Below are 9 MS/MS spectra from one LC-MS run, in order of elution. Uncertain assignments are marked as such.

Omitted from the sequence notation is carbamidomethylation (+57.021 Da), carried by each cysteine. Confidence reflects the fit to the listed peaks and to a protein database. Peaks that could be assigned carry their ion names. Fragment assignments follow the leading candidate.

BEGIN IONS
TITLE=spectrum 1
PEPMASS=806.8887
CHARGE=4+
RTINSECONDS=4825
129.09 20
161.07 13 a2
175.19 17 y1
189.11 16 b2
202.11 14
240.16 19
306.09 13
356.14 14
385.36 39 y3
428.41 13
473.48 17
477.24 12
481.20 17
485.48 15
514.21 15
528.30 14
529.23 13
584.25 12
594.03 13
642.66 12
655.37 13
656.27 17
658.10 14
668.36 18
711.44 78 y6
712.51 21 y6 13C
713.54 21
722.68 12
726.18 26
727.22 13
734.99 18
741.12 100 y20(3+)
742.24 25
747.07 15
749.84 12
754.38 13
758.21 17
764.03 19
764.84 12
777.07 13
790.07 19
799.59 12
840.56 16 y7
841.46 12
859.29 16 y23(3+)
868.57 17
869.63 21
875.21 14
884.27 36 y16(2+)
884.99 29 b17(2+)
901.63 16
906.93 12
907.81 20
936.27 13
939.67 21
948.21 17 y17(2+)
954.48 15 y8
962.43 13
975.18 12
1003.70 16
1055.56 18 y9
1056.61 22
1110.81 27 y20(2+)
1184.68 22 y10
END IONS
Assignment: TSNSDGSSTS[+79.9663]PVEKPITGDVETNEPTKPIR as its M+1 isotope, 55% or TSNSDGS[+79.9663]STSPVEKPITGDVETNEPTKPIR as its M+1 isotope, 15% or TSNSDGSS[+79.9663]TSPVEKPITGDVETNEPTKPIR as its M+1 isotope, 15% or TSNSDGSST[+79.9663]SPVEKPITGDVETNEPTKPIR as its M+1 isotope, 5%

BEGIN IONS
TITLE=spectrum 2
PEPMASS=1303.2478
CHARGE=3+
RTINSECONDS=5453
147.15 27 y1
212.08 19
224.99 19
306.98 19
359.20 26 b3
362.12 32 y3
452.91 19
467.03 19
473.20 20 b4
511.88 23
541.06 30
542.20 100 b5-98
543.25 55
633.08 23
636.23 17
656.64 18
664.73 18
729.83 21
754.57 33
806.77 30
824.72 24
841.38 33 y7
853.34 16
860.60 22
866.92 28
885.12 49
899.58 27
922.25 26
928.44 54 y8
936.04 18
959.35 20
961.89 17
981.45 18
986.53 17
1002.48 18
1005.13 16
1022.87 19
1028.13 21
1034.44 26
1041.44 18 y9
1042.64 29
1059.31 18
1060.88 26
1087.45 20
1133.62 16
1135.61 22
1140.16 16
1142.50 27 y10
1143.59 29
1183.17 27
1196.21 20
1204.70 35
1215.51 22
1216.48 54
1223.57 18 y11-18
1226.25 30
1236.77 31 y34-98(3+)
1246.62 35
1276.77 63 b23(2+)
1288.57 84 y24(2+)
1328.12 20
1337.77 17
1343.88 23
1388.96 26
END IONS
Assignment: TTRNS[+79.9663]PDSIS[+79.9663]IPNSGANHGNENQNVTISTSYQNTK as its M+1 isotope, 20% or TTRNS[+79.9663]PDS[+79.9663]ISIPNSGANHGNENQNVTISTSYQNTK as its M+1 isotope, 15% or TTRNS[+79.9663]PDSISIPNS[+79.9663]GANHGNENQNVTISTSYQNTK as its M+1 isotope, 15% or TTRNS[+79.9663]PDSISIPNSGANHGNENQNVT[+79.9663]ISTSYQNTK as its M+1 isotope, 5%

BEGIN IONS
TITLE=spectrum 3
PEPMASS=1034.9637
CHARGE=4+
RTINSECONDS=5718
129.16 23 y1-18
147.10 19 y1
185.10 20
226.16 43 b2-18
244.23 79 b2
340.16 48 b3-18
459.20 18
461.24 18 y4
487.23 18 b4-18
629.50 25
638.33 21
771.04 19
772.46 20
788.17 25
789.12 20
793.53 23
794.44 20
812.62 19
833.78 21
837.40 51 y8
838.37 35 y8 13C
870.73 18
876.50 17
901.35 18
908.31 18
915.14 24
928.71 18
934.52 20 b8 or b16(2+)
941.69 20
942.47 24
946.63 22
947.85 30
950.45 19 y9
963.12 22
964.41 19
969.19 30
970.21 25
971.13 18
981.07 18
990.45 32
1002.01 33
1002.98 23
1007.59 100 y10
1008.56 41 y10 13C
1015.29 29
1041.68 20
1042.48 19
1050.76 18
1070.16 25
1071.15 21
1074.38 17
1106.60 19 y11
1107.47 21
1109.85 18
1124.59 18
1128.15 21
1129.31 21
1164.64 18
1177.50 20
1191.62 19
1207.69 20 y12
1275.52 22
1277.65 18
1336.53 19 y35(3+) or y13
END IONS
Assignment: ENNFQDGEVPHRDMPTES[+79.9663]NKS[+79.9663]INETVGLSSTTNTVK as its M+1 isotope, 30% or ENNFQDGEVPHRDMPT[+79.9663]ESNKS[+79.9663]INETVGLSSTTNTVK as its M+1 isotope, 25% or ENNFQDGEVPHRDMPT[+79.9663]ES[+79.9663]NKSINETVGLSSTTNTVK as its M+1 isotope, 20% or ENNFQDGEVPHRDMPTESNKS[+79.9663]INET[+79.9663]VGLSSTTNTVK as its M+1 isotope, 5%

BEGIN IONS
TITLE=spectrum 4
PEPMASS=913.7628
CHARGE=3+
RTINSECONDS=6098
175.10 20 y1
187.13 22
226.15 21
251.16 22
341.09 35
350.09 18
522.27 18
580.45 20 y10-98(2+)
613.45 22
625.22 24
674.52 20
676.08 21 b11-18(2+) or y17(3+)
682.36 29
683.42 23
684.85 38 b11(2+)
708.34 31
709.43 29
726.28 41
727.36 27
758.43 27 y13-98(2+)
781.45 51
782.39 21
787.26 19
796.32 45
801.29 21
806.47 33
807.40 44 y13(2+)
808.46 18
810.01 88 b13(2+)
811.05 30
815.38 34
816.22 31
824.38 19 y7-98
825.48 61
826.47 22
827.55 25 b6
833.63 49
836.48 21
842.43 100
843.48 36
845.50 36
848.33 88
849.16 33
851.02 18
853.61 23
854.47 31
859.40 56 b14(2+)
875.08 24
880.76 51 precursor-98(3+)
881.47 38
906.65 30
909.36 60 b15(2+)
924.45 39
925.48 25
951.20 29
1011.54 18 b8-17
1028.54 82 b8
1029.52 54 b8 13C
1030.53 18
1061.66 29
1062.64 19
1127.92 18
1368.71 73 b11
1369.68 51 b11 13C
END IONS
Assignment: LREWQNSNPQDLHVVT[+79.9663]S[+79.9663]QISAR as its M+1 isotope, 35% or LREWQNSNPQDLHVVTS[+79.9663]QIS[+79.9663]AR as its M+1 isotope, 30% or LREWQNSNPQDLHVVT[+79.9663]SQIS[+79.9663]AR as its M+1 isotope, 20%

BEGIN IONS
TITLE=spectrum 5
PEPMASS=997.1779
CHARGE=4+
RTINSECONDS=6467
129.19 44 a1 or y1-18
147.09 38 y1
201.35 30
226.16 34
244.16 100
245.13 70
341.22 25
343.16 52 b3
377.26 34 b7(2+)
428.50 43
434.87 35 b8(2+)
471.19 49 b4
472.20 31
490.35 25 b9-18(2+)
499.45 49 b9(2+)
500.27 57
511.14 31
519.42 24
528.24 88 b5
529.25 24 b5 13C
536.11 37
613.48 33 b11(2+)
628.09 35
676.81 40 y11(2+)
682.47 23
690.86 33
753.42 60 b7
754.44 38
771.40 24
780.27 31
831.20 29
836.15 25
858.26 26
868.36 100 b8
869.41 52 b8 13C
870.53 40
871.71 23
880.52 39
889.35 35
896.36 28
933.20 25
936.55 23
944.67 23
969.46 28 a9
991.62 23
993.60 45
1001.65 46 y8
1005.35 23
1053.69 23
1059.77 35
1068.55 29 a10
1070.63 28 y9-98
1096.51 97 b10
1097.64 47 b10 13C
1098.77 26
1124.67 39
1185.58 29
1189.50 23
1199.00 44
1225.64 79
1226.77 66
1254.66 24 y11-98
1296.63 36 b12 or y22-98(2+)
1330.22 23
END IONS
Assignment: RADQGPQDEVEATQM[+15.9949]NDLTS[+79.9663]AIS[+79.9663]PSS[+79.9663]RQAQELEK, 30% or RADQGPQDEVEATQM[+15.9949]NDLT[+79.9663]SAIS[+79.9663]PSS[+79.9663]RQAQELEK, 25% or RADQGPQDEVEATQM[+15.9949]NDLTS[+79.9663]AIS[+79.9663]PS[+79.9663]SRQAQELEK, 5% or RADQGPQDEVEATQM[+15.9949]NDLT[+79.9663]S[+79.9663]AISPSS[+79.9663]RQAQELEK, 5%

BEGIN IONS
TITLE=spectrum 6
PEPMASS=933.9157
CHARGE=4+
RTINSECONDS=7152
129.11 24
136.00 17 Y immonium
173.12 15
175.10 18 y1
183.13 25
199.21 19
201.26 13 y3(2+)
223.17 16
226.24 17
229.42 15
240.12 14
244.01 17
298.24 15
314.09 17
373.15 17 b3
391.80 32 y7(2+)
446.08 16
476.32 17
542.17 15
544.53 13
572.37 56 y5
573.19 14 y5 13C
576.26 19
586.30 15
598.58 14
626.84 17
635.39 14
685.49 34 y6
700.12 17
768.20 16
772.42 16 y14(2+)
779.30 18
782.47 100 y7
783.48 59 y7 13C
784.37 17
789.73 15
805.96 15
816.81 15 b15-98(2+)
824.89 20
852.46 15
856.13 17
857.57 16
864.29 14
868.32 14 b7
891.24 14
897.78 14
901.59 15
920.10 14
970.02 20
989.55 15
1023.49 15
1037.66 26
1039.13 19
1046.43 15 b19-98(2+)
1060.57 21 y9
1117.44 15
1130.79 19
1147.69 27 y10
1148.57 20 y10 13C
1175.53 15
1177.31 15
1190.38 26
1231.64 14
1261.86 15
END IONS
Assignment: SREAQS[+79.9663]EESEDEESGSKEN[+0.9840]GEPLSYDPLGNLIR, 70% or SREAQ[+0.9840]S[+79.9663]EESEDEESGSKENGEPLSYDPLGNLIR, 15%

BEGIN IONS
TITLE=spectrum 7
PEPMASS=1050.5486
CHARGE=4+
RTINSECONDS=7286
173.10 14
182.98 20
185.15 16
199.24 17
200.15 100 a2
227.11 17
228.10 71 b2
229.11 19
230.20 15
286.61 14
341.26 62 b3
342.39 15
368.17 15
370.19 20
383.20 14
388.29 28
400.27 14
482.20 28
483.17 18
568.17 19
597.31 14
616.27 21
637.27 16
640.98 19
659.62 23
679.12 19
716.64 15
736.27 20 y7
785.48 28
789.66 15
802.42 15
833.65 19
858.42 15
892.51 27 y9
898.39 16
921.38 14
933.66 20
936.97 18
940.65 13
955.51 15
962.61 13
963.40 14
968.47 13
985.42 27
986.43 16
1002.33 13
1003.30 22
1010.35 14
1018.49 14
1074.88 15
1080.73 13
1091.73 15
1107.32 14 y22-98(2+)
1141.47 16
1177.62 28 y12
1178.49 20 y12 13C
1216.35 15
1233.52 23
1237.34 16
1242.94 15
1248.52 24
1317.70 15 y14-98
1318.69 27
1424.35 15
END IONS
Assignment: NLIIDNTGLTISPPHTLSKPSIDQNIAS[+79.9663]PSTGVSNVTSTK as its M+1 isotope, 40% or NLIIDNTGLTIS[+79.9663]PPHTLSKPSIDQNIASPSTGVSNVTSTK as its M+1 isotope, 25% or NLIIDNT[+79.9663]GLTISPPHTLSKPSIDQNIASPSTGVSNVTSTK as its M+1 isotope, 10% or NLIIDNTGLT[+79.9663]ISPPHTLSKPSIDQNIASPSTGVSNVTSTK as its M+1 isotope, 5%

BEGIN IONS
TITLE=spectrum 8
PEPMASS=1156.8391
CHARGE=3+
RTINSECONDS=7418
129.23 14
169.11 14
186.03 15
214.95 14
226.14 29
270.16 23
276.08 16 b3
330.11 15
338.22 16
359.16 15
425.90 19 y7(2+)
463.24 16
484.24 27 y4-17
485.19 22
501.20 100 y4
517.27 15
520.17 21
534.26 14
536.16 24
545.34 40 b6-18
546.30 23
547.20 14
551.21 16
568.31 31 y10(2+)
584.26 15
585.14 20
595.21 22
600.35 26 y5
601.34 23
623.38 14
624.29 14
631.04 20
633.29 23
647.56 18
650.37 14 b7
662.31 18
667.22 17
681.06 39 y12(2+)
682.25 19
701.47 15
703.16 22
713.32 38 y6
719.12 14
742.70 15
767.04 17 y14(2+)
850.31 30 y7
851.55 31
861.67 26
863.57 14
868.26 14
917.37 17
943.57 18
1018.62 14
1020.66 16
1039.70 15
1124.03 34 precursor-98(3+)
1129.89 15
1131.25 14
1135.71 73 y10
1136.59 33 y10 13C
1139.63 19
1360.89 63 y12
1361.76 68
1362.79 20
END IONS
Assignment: FGASEASS[+79.9663]PYGQS[+79.9663]M[+15.9949]LDMTAPQPTSHIVPTQR as its M+1 isotope, 25% or FGASEASS[+79.9663]PY[+79.9663]GQSMLDM[+15.9949]TAPQPTSHIVPTQR as its M+1 isotope, 15% or FGASEASS[+79.9663]PY[+79.9663]GQSM[+15.9949]LDMTAPQPTSHIVPTQR as its M+1 isotope, 10% or FGASEASS[+79.9663]PYGQSM[+15.9949]LDMT[+79.9663]APQPTSHIVPTQR as its M+1 isotope, 10%

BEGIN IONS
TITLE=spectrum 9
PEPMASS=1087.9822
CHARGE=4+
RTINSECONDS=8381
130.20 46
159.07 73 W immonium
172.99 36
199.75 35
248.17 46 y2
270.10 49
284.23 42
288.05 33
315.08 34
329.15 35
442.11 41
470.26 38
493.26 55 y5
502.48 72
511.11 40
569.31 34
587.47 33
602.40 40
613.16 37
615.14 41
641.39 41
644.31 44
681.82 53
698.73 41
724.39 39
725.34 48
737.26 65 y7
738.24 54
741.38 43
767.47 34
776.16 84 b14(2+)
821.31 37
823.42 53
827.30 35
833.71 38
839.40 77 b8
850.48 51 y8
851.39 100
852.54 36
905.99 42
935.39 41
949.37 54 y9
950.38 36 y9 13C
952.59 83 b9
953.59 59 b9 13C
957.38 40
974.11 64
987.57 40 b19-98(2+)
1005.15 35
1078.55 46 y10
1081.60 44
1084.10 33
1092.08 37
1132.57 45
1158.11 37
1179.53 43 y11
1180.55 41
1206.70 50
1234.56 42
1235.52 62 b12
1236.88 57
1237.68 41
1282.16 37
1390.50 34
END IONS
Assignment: DNTGNLSHIPGEWEAT[+79.9663]PATASTDVLS[+79.9663]NETTEVIEDGSTTK as its M+1 isotope, 20% or DNTGNLSHIPGEWEAT[+79.9663]PATAS[+79.9663]TDVLSNETTEVIEDGSTTK as its M+1 isotope, 15% or DNTGNLSHIPGEWEAT[+79.9663]PATAST[+79.9663]DVLSNETTEVIEDGSTTK as its M+1 isotope, 10% or DNTGNLSHIPGEWEATPATAS[+79.9663]TDVLS[+79.9663]NETTEVIEDGSTTK as its M+1 isotope, 5%

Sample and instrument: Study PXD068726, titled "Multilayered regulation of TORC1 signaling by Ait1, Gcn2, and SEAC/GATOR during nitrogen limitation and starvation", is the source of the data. The sample was obtained from Saccharomyces cerevisiae. Proteins reduced/alkylated (TCEP, iodoacetamide), digested with LysC then trypsin, C18 desalted, phosphopeptides enriched with Ti(IV)-IMAC (flow-through kept for total protein); label-free LC-MS/MS on Orbitrap Fusion Lumos. Proteolytic enzyme: trypsin. MS used: Orbitrap Fusion Lumos. Fragment tolerance: 0.5 m/z.